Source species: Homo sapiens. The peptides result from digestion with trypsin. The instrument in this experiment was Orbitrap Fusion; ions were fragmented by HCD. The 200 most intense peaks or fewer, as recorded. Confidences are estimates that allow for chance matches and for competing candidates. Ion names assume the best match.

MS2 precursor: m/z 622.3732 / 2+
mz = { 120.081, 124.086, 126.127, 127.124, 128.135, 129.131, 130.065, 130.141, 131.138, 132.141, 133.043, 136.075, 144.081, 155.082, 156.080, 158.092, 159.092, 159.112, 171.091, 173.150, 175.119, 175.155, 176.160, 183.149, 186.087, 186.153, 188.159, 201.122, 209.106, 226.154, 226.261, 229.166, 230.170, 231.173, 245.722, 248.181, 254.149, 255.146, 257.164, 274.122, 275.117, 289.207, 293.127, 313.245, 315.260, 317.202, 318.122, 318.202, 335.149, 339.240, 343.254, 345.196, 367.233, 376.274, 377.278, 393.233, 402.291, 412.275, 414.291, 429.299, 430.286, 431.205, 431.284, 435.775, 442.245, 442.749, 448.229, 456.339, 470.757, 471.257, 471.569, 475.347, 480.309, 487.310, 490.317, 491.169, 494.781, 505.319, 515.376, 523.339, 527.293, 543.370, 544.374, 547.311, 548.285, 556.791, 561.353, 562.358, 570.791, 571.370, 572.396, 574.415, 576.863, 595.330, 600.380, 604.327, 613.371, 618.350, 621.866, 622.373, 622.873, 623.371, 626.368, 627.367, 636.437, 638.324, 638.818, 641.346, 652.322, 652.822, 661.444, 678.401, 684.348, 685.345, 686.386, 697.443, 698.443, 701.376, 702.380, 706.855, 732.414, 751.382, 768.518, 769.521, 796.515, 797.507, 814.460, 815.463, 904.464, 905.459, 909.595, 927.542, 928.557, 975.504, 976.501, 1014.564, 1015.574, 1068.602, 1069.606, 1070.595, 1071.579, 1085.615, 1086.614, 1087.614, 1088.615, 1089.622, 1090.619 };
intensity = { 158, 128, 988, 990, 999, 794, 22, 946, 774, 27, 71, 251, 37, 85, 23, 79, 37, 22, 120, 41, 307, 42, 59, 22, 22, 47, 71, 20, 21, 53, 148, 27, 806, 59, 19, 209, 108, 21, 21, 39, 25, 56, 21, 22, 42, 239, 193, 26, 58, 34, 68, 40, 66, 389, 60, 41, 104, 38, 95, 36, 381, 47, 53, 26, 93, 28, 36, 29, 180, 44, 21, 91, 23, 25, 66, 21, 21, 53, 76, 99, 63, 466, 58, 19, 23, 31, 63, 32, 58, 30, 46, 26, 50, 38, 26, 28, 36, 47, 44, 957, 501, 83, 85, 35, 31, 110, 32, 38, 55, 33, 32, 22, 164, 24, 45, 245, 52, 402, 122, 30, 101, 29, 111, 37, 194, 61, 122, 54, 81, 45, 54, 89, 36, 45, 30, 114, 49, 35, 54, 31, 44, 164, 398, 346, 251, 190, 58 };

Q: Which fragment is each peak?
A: 175.119 (y1 +R); 335.149 (y2 +C[+57.0215]); 448.229 (y3 +L); 604.327 (y5 +GV); 701.376 (y6 +P); 814.460 (y7 +L); 927.542 (y8 +L); 317.202 (b1 +[+229.1629]-S); 430.286 (b2 +L); 543.370 (b3 +L); 697.443 (b5 +PG); 796.515 (b6 +V); 909.595 (b7 +L); 158.092 (y1-NH3); 318.122 (y2-NH3); 431.205 (y3-NH3); 684.348 (y6-NH3); 412.275 (b2-H2O); 289.207 (a1); 402.291 (a2); 515.376 (a3); 768.518 (a6); 613.371 (p-H2O²⁺); 622.373 (p²⁺); 254.149 (PGV internal); 367.233 (LPGV internal); 133.043 (C(cam) immonium); 230.170 (tag ion); 126.127 (reporter); 127.124 (reporter); 128.135 (reporter); 129.131 (reporter); 130.141 (reporter); 131.138 (reporter); 132.141 (reporter isotope); 231.173 (tag ion isotope); 318.202 (b1 isotope); 544.374 (b3 isotope); 622.873 (p²⁺ isotope); 623.371 (p²⁺ 2nd isotope); 685.345 (y6-NH3 isotope); 698.443 (b5 isotope); 702.380 (y6 isotope); 769.521 (a6 isotope); 815.463 (y7 isotope)

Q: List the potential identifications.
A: [+229.1629]-SLLPGVLC[+57.0215]R
ID confidence: very high, 99%

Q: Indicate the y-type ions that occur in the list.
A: y1, y2, y3, y5, y6, y7 and y8.

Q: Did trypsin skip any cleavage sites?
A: Zero.